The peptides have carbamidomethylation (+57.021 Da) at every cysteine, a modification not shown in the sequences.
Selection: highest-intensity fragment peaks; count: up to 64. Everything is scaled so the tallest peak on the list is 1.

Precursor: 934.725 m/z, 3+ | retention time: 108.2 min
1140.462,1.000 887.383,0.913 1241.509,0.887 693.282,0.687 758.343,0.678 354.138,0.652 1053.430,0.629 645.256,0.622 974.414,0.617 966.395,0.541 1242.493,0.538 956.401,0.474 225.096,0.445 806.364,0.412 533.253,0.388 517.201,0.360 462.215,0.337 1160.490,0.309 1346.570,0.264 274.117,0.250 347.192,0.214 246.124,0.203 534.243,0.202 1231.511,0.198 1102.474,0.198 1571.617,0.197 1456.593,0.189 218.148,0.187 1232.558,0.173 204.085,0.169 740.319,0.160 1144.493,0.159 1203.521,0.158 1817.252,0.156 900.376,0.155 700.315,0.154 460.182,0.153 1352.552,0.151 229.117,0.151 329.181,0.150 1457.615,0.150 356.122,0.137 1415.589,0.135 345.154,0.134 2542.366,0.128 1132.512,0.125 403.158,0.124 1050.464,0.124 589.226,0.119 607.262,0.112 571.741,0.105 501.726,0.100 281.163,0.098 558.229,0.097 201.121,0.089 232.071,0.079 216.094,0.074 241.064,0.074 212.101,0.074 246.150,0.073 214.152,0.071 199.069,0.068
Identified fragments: no ion series assigned
ID: none found
Measured neutral mass: 2801.153 Da

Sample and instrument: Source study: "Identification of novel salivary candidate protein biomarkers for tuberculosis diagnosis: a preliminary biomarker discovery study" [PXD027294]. The sample under study is from Homo sapiens. Conditions of this sample: material: saliva. Peptides were generated by digestion with trypsin. Spectra from Q Exactive, fragmentation method HCD.